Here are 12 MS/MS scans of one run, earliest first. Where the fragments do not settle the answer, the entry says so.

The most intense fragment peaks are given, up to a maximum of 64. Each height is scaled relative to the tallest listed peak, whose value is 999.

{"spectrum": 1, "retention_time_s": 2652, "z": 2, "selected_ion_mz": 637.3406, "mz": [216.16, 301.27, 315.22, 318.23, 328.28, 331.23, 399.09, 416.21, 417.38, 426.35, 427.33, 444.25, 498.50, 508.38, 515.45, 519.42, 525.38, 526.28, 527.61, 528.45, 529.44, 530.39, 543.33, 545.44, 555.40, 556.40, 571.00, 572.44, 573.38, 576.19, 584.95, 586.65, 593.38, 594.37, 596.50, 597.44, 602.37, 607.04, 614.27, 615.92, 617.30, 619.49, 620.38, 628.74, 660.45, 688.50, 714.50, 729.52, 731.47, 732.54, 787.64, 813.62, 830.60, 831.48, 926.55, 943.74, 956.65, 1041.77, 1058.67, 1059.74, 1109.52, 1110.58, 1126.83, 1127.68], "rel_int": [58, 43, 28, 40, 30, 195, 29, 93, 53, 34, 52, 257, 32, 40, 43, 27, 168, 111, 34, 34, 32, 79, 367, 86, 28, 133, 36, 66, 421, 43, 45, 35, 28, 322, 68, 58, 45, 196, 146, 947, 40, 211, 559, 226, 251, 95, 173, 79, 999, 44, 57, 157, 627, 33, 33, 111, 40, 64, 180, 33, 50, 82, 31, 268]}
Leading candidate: TNDLVADQVK(+43.01)K (prob. 90%)
Marked peaks: 216.16 is b2 | 301.27 is y2-NH3 | 318.23 is y2 | 331.23 is b3 | 416.21 is a4 or y7²⁺ | 417.38 is y3 | 426.35 is b4-H2O | 427.33 is b4-NH3 | 444.25 is b4 | 525.38 is b5-H2O | 528.45 is y4-NH3 | 543.33 is b5 | 545.44 is y4 | 596.50 is b6-H2O | 614.27 is b6 | 628.74 is prec-H2O²⁺ | 660.45 is y5 | 714.50 is y6-NH3 | 729.52 is b7 | 731.47 is y6 | 732.54 is y6 M+1 | 813.62 is y7-NH3 | 830.60 is y7 | 831.48 is y7 M+1 | 926.55 is y8-NH3 | 943.74 is y8 | 956.65 is b9 | 1058.67 is y9 | 1059.74 is y9 M+1 | 1110.58 is b10-NH3 | 1127.68 is b10

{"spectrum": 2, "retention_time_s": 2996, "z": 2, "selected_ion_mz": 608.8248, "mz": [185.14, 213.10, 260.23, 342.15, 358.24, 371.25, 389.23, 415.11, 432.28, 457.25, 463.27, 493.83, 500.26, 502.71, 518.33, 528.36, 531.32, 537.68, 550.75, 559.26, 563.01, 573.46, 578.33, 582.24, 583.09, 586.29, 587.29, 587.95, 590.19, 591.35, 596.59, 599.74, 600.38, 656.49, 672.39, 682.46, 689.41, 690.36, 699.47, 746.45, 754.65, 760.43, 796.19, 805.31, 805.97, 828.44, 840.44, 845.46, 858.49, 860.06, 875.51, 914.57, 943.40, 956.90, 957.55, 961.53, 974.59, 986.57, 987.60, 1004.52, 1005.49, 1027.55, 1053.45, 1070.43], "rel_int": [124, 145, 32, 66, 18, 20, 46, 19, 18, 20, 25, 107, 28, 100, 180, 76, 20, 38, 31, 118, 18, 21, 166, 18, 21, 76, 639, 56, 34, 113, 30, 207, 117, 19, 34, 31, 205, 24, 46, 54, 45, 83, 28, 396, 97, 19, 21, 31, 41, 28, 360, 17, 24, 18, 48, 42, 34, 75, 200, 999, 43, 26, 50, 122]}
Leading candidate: VIEDAK(+43.01)EEIK (prob. 90%)
Marked peaks: 185.14 is a2 | 213.10 is b2 | 260.23 is y2 | 342.15 is b3 | 371.25 is y3-H2O | 389.23 is y3 | 457.25 is b4 | 493.83 is y8-H2O²⁺ | 502.71 is y8²⁺ | 518.33 is y4 | 528.36 is b5 | 559.26 is y9²⁺ | 599.74 is prec-H2O²⁺ | 672.39 is y5-NH3 | 682.46 is b6-NH3 | 689.41 is y5 | 690.36 is y5 M+1 | 699.47 is b6 | 760.43 is y6 | 828.44 is b7 | 858.49 is y7-NH3 | 875.51 is y7 | 957.55 is b8 | 986.57 is y8-H2O | 1004.52 is y8 | 1005.49 is y8 M+1 | 1053.45 is b9-NH3 | 1070.43 is b9

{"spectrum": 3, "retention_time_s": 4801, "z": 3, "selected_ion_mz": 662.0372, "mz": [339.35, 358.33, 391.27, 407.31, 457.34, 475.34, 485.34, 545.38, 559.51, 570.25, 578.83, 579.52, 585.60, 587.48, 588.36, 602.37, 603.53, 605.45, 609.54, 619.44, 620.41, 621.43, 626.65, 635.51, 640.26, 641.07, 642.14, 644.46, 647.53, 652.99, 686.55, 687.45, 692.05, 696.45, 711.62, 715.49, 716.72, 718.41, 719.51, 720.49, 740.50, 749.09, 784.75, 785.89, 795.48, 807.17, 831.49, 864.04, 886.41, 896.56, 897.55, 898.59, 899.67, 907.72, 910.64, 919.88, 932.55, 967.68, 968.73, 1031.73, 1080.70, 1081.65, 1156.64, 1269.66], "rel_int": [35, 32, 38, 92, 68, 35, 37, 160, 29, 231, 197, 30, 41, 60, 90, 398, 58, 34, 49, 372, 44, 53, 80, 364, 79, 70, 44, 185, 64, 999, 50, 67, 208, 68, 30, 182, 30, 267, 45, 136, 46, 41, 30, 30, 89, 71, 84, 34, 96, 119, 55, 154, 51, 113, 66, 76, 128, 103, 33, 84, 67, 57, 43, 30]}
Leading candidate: AVSNPDRPFTAIIGGAK(+43.01)VK (prob. 85%)
Marked peaks: 545.38 is y5 | 578.83 is b11²⁺ | 602.37 is y6 | 603.53 is y6 M+1 | 635.51 is b12²⁺ | 692.05 is b13²⁺ or y13-H2O²⁺ | 715.49 is y7 | 720.49 is b14²⁺ | 740.50 is b7 | 749.09 is b15²⁺ | 807.17 is y15²⁺ | 864.04 is y16²⁺ | 898.59 is y17-H2O²⁺ | 907.72 is y17²⁺ | 1156.64 is b11 | 1269.66 is b12

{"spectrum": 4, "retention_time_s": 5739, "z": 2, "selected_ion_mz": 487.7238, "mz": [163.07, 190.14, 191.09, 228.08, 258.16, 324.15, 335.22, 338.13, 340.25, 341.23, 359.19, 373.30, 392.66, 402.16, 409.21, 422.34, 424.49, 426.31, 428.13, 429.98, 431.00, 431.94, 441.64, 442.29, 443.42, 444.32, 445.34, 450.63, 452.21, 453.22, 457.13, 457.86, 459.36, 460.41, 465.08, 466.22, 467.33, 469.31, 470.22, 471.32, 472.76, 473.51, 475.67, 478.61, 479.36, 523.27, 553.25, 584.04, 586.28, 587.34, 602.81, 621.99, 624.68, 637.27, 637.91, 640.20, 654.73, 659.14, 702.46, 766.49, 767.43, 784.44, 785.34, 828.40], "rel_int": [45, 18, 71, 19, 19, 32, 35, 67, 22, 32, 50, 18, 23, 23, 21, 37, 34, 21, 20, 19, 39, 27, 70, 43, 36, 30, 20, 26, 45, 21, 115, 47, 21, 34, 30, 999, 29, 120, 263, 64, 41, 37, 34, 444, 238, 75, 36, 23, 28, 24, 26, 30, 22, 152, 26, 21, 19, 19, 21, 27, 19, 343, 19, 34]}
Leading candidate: (+43.01)-FFNTSGMK (prob. 90%)
Marked peaks: 163.07 is a1 | 191.09 is b1 | 335.22 is y3 | 338.13 is b2 | 452.21 is b3 | 478.61 is prec-H2O²⁺ | 523.27 is y5 | 553.25 is b4 | 637.27 is y6 | 640.20 is b5 | 784.44 is y7 | 785.34 is y7 M+1 | 828.40 is b7

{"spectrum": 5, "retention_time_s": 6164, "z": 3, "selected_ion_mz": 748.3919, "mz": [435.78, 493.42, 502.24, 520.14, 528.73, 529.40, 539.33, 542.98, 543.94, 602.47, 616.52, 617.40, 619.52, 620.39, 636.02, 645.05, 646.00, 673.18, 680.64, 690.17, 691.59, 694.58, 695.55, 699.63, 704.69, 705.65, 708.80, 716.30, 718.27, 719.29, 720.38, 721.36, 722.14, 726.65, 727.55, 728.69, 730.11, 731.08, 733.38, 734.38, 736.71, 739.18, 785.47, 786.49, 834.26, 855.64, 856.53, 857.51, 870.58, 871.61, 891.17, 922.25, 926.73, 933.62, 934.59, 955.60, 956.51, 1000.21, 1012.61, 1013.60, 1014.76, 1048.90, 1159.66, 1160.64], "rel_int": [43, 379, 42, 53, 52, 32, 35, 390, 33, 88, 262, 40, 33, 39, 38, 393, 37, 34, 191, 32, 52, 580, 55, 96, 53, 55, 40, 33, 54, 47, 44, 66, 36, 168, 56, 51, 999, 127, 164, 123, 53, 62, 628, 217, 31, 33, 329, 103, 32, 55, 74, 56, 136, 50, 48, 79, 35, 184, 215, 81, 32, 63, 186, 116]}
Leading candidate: no reliable match

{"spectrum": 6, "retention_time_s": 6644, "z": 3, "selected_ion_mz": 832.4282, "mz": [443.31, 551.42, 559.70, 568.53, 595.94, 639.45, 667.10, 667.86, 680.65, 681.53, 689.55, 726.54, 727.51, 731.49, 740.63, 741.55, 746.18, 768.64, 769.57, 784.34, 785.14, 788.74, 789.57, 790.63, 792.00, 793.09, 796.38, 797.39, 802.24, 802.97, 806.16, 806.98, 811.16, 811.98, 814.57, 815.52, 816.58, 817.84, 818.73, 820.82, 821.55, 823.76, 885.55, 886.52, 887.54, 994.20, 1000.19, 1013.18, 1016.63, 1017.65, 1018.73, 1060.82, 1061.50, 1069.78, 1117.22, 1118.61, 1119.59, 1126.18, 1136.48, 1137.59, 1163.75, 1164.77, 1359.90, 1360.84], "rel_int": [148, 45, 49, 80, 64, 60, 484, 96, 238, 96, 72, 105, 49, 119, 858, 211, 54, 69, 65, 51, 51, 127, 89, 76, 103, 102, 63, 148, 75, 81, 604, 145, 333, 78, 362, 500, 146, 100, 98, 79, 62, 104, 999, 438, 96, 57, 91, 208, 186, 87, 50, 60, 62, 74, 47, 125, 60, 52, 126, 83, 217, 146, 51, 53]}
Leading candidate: (+43.01)-VHTPHGSFETPVFMPVGTLATVK (prob. 35%)
Marked peaks: 443.31 is y9²⁺ | 667.10 is b12²⁺ | 680.65 is y13²⁺ | 689.55 is y7 | 740.63 is b13²⁺ | 788.74 is y8 | 806.16 is b14²⁺ | 885.55 is y9 | 886.52 is y9 M+1 | 1016.63 is y10 | 1017.65 is y10 M+1 | 1118.61 is b10-H2O | 1119.59 is b10-H2O M+1 | 1136.48 is b10 | 1137.59 is b10 M+1 | 1163.75 is y11 | 1164.77 is y11 M+1 | 1359.90 is y13 | 1360.84 is y13 M+1

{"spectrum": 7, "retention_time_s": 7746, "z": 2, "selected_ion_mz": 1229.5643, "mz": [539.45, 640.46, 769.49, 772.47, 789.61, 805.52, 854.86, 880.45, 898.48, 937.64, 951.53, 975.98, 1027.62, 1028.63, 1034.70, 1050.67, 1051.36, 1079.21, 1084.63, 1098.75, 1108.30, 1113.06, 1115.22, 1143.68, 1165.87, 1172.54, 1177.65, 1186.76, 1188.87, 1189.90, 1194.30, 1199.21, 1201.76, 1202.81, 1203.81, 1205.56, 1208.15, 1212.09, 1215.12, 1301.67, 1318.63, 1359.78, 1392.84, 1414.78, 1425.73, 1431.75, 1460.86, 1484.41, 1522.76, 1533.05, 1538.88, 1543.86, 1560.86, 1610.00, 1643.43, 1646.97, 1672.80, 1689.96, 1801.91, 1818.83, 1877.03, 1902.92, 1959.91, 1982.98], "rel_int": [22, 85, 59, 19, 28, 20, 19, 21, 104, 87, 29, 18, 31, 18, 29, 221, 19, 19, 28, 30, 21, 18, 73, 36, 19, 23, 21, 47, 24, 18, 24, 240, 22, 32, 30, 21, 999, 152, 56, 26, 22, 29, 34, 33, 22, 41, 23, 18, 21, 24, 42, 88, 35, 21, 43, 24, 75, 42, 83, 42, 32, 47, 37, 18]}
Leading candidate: (+43.01)-GEEPEYTALRELEEETGYTAK (prob. 85%)
Marked peaks: 539.45 is y5 | 640.46 is y6 | 769.49 is y7 | 805.52 is y14²⁺ | 880.45 is y8-H2O | 898.48 is y8 | 937.64 is y16²⁺ | 1027.62 is y9 | 1028.63 is y9 M+1 | 1050.67 is y18²⁺ | 1115.22 is y19²⁺ | 1172.54 is b10-NH3 | 1301.67 is b11-NH3 | 1318.63 is b11 | 1414.78 is b12-NH3 | 1425.73 is y12 | 1431.75 is b12 | 1538.88 is y13 | 1543.86 is b13-NH3 | 1560.86 is b13 | 1610.00 is y14 | 1672.80 is b14-NH3 | 1689.96 is b14 | 1801.91 is b15-NH3 | 1818.83 is b15 | 1902.92 is b16-NH3 | 1959.91 is b17-NH3

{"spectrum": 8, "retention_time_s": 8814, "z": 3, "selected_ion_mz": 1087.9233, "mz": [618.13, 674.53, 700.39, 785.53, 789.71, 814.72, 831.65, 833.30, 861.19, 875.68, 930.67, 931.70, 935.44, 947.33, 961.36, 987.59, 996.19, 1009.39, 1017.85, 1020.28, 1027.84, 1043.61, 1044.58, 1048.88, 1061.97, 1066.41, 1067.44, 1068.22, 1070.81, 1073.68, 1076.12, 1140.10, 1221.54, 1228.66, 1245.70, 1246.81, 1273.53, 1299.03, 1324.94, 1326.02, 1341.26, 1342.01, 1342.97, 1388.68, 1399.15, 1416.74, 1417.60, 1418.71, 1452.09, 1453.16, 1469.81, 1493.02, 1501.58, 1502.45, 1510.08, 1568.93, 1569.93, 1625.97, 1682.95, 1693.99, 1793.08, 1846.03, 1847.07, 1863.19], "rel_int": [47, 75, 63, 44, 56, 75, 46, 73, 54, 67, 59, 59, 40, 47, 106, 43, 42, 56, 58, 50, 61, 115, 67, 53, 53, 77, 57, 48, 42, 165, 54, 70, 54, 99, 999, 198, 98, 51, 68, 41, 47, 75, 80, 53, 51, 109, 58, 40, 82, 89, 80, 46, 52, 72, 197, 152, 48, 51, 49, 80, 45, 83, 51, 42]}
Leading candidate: LALQNAGYVINAIQVGGYK(+43.01)PSTVIDFEIPK (prob. 90%)
Marked peaks: 930.67 is b9 | 961.36 is y17²⁺ | 1043.61 is b10 | 1228.66 is b12 | 1245.70 is y11 | 1246.81 is y11 M+1 | 1388.68 is b26²⁺ | 1416.74 is y12 | 1417.60 is y12 M+1 | 1453.16 is b27²⁺ | 1469.81 is b14 | 1510.08 is b28²⁺ | 1568.93 is b15 | 1569.93 is b15 M+1 | 1625.97 is b16 | 1682.95 is b17 | 1693.99 is y15 | 1793.08 is y16 | 1846.03 is b18 | 1847.07 is b18 M+1

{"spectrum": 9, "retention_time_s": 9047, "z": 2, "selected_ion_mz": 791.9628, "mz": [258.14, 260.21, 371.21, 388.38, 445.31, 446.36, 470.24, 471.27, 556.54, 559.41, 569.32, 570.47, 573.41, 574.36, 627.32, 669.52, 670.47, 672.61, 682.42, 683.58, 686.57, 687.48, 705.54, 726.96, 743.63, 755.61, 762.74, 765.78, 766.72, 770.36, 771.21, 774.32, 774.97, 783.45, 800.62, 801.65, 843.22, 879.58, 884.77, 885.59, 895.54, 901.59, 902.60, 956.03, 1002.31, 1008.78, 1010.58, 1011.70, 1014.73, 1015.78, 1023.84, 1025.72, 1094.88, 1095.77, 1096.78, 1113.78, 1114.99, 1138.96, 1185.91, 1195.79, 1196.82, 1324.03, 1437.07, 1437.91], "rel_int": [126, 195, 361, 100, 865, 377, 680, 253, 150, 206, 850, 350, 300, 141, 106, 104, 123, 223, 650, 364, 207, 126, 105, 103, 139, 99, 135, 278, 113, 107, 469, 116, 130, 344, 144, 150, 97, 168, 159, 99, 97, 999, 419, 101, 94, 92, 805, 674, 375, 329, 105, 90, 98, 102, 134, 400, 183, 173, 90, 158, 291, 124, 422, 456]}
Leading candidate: (+43.01)-DVIVVLTNLQGQIK (prob. 90%)
Marked peaks: 258.14 is b2 | 260.21 is y2 | 371.21 is b3 | 388.38 is y3 | 445.31 is y4 | 470.24 is b4 | 471.27 is b4 M+1 | 569.32 is b5 | 570.47 is b5 M+1 | 573.41 is y5 | 574.36 is y5 M+1 | 669.52 is y6-NH3 | 682.42 is b6 | 683.58 is b6 M+1 | 686.57 is y6 | 800.62 is y7 | 879.58 is b8-H2O | 901.59 is y8 | 902.60 is y8 M+1 | 1010.58 is b9 | 1014.73 is y9 | 1113.78 is y10 | 1195.79 is b11 or y11-NH3

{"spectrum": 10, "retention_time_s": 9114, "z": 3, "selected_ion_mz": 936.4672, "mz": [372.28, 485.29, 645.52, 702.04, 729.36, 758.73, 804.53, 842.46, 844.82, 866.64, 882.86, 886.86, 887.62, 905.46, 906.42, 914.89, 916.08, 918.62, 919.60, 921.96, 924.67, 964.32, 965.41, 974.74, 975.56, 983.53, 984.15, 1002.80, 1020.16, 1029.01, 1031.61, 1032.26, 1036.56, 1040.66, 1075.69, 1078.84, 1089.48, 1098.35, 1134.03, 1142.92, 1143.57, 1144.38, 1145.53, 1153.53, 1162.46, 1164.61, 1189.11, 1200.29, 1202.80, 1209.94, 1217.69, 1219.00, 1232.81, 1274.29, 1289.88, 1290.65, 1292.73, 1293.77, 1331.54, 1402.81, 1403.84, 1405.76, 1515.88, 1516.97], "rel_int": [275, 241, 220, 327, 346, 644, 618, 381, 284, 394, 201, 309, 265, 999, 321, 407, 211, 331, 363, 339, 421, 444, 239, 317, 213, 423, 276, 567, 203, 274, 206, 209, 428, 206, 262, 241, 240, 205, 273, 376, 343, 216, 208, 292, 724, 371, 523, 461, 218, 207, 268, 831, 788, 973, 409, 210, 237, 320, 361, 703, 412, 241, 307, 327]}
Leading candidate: (+43.01)-TNLLEDLSFRGLIQQMTDEEGLNK (prob. 80%)
Marked peaks: 372.28 is b3 | 485.29 is b4 | 645.52 is b11²⁺ | 702.04 is b12²⁺ | 729.36 is b6 | 758.73 is b13²⁺ | 804.53 is y7 | 842.46 is b7 | 866.64 is y15²⁺ | 886.86 is b15²⁺ | 905.46 is y8 | 906.42 is y8 M+1 | 983.53 is y17²⁺ | 1002.80 is b17²⁺ | 1036.56 is y9 | 1162.46 is y20²⁺ | 1164.61 is y10 | 1189.11 is b20²⁺ | 1217.69 is b21²⁺ | 1219.00 is y21²⁺ | 1232.81 is b10 | 1274.29 is b22²⁺ | 1292.73 is y11 | 1331.54 is b23²⁺ | 1402.81 is b12 | 1403.84 is b12 M+1 | 1405.76 is y12 | 1515.88 is b13 | 1516.97 is b13 M+1

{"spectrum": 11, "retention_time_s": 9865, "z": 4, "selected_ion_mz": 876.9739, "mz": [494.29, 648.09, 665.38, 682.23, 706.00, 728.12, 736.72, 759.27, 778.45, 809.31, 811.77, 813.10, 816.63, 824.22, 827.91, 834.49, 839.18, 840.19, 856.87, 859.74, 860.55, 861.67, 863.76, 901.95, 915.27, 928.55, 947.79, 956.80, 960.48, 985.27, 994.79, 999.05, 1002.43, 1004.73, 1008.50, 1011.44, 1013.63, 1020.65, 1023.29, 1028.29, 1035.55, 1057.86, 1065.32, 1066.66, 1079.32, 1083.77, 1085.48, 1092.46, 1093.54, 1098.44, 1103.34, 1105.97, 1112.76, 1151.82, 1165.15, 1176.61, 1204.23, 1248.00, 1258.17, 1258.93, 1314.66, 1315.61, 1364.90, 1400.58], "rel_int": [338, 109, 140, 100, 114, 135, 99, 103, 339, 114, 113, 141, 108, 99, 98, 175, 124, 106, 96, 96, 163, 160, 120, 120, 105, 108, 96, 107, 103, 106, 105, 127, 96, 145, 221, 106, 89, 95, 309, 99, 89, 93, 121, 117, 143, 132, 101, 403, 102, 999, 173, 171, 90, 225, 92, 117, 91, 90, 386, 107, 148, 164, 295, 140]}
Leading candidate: VNPSSVILSGVLLLEHLGWNEAADLVIK(+43.01)SMEK (prob. 40%)
Marked peaks: 494.29 is y4 | 665.38 is y5 | 778.45 is y6 | 839.18 is y14²⁺ | 860.55 is y7-NH3 | 915.27 is b18²⁺ or y16-H2O²⁺ | 1008.50 is b19²⁺ | 1035.55 is b11-H2O | 1065.32 is b20²⁺ | 1165.15 is b22²⁺ | 1176.61 is y10 | 1258.17 is b24²⁺ | 1314.66 is b25²⁺

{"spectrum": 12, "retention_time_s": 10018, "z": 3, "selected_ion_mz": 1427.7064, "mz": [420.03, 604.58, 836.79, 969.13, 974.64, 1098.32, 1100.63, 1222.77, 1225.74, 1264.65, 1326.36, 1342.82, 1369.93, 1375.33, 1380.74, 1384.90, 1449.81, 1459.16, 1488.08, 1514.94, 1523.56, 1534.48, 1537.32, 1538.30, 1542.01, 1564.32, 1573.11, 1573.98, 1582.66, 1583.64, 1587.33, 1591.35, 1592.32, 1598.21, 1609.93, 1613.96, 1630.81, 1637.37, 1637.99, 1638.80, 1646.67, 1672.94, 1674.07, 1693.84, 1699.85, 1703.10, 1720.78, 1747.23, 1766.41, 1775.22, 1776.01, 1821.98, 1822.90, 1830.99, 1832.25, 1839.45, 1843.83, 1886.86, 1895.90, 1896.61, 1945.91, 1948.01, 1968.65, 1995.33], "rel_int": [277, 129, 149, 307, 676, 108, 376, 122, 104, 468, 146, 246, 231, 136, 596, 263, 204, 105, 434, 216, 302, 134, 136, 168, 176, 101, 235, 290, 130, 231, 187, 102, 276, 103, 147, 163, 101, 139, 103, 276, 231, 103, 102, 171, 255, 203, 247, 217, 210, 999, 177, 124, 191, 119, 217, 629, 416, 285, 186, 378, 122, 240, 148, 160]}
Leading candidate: (+43.01)-VNYALEGSIFVAGSAIQWLRDGLRMFQDSSLSESYAEK (prob. 35%)
Marked peaks: 974.64 is y17²⁺ | 1098.32 is y29³⁺ | 1100.63 is y10 | 1264.65 is y34³⁺ | 1459.16 is y25²⁺ | 1488.08 is y26²⁺ | 1523.56 is y27²⁺ | 1573.11 is y28²⁺ | 1591.35 is b28²⁺ | 1637.37 is y29-H2O²⁺ | 1646.67 is y29²⁺ | 1703.10 is y30²⁺ | 1775.22 is y32²⁺ | 1839.45 is y33²⁺ | 1886.86 is b34²⁺ or y34-H2O²⁺ | 1895.90 is y34²⁺ | 1948.01 is y17

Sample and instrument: This sample is of Bacillus subtilis subsp. subtilis str. 168 origin. Experimental condition: strain: 168 trp+; material: cells; extract: Lys-C digest; method: LTQ Orbitrap Elite, CID. The experiment used CID for fragmentation. Fragments were measured at unit resolution, so match them within 0.5 m/z.